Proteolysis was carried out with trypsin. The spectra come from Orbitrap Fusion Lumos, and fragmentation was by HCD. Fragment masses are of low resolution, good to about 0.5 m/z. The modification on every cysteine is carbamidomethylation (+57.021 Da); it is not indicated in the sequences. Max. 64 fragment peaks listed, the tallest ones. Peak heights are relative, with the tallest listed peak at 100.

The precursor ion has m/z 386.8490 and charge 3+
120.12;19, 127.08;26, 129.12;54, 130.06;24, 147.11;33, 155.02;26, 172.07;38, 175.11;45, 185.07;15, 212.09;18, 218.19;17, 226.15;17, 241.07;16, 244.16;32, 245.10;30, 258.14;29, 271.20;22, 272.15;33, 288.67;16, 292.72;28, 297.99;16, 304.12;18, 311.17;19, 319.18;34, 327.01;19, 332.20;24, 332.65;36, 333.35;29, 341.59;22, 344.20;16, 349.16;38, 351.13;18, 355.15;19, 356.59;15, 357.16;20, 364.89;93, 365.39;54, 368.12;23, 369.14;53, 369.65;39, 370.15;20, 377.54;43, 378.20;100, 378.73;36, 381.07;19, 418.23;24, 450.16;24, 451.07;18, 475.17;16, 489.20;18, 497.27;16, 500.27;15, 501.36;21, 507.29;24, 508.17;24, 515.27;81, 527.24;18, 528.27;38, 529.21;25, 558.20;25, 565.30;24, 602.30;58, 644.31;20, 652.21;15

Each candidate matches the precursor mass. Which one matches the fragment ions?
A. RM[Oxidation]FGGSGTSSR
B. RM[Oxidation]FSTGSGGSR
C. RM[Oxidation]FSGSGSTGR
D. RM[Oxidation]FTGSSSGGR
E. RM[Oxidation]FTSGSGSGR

A, sequence RM[Oxidation]FGGSGTSSR.

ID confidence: almost certain
Ion assignments:
175.11 y1
349.16 y3
450.16 y4
507.29 y5
297.99 y6++
304.12 b2
508.17 b4
565.30 b5
652.21 b6
129.12 a1
355.15 b7++ or y8++
381.07 parent-H2O+++
120.12 imm(F)